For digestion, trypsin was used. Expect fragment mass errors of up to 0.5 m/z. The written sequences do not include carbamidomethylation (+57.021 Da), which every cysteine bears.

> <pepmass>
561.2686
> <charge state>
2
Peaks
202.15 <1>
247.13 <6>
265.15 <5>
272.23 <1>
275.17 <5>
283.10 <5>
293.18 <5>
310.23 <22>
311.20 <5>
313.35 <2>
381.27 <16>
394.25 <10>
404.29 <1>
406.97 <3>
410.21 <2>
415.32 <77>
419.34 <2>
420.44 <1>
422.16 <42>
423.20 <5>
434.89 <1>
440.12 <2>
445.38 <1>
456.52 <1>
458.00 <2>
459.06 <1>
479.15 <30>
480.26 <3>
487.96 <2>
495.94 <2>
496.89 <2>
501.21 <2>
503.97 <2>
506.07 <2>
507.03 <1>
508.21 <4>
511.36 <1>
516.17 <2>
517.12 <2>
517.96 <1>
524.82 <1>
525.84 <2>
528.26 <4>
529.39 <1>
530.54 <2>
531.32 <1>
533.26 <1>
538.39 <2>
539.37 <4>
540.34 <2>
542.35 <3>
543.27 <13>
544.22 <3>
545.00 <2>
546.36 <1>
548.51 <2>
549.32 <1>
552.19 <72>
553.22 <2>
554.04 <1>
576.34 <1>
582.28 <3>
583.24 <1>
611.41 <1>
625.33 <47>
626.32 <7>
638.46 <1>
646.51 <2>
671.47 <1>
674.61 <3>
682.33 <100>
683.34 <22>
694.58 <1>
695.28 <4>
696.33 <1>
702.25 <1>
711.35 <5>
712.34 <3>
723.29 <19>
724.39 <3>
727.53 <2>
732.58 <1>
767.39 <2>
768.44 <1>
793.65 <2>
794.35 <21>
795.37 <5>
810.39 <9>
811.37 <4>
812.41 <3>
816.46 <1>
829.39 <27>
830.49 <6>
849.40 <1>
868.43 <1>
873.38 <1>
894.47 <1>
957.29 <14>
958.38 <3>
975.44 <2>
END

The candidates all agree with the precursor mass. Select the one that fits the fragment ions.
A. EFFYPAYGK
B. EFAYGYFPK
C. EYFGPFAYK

(C)
How many b and y ions match? 3 for A, 6 for B and 13 for C.

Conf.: 0.99
Peak annotations:
a2: 265.15
b2-H2O: 275.17
y2: 310.23
y3: 381.27
y7^2: 415.32
b3-H2O: 422.16
b4-H2O: 479.15
b4-H2O+i: 480.26
y4: 528.26
y4+i: 529.39
precursor-H2O^2: 552.19
y5: 625.33
y5+i: 626.32
y6: 682.33
y6+i: 683.34
b6-H2O: 723.29
b6-H2O+i: 724.39
b7-H2O: 794.35
b7-H2O+i: 795.37
y7: 829.39
y7+i: 830.49
b8-H2O: 957.29
b8-H2O+i: 958.38